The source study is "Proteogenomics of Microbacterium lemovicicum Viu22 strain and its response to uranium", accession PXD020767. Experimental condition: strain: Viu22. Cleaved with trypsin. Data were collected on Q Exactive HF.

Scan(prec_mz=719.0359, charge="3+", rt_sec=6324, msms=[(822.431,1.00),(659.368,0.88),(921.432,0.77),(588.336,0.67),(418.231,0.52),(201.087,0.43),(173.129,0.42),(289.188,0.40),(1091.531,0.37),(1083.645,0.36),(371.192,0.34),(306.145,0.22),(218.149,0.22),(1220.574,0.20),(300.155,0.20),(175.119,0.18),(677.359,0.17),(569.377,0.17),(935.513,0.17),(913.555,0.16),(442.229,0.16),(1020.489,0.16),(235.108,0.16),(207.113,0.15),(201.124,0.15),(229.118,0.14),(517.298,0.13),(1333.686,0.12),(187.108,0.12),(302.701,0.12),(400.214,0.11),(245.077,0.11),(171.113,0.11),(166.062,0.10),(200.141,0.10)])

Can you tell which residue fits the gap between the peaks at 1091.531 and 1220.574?
With a residue mass of 129.043, glutamate (E) matches the gap of 129.043.

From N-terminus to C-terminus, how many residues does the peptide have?
The peptide has 20 residues.

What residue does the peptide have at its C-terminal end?
Lysine, written K.

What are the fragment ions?
822.431 [y8], 659.368 [y7], 921.432 [b8], 588.336 [y6], 418.231 [y4], 201.087 [int. AE], 289.188 [y3], 1091.531 [b10], 371.192 [int. AAVE], 306.145 [int. YAA], 218.149 [y2], 1220.574 [b11], 300.155 [int. VAE], 677.359 [b6], 935.513 [y9], 1020.489 [b9], 235.108 [int. YA], 207.113 [int. YA-CO], 201.124 [y2-NH3], 229.118 [int. VE], 517.298 [y5], 1333.686 [b12], 400.214 [y4-H2O], 245.077 [int. ED], 171.113 [int. VA]

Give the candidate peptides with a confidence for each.
KTGQYVEDVAELYAAVEAAK
Chance of being right: 99%

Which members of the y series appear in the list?
y2, y3, y4, y5, y6, y7, y8 and y9.

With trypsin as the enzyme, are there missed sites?
1 altogether: after K1.

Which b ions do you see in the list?
b6, b8, b9, b10, b11 and b12.

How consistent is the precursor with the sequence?
Against the calculated m/z of 719.0354, the error is +0.7 ppm.